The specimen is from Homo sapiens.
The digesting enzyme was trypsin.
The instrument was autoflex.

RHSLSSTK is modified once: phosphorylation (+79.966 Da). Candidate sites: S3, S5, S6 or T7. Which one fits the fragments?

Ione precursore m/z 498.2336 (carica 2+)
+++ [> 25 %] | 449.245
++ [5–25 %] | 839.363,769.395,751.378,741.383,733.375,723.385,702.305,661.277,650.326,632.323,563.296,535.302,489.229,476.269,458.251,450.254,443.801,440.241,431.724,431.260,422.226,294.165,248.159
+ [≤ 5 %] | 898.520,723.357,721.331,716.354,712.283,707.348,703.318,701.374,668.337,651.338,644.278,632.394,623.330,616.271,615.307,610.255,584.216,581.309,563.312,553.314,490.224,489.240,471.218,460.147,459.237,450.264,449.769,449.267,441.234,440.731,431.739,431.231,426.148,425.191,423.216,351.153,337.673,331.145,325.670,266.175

When tested against y4 at 422.226 and y5 at 535.302, the placement at S3 holds and the placement at S5 does not. A modification at S3 accounts for y4 at 422.226, y5 at 535.302 and b5 at 661.277, whereas one at S6 does not. The ions y4 at 422.226, y5 at 535.302 and b5 at 661.277 fit S3 and not T7. The modification is on S3: RHS[Phospho]LSSTK.

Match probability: 98%
What each peak is:
248.159: y2
422.226: y4
535.302: y5
702.305: y6
839.363: y7
294.165: b2
661.277: b5
331.145: b5++
425.191: b7++
741.383: y7-H3PO4
476.269: b4-H3PO4
563.312: b5-H3PO4
650.326: b6-H3PO4
325.670: b6-H3PO4++
751.378: b7-H3PO4
266.175: a2
449.245: precursor-H3PO4++
489.229: precursor-H2O++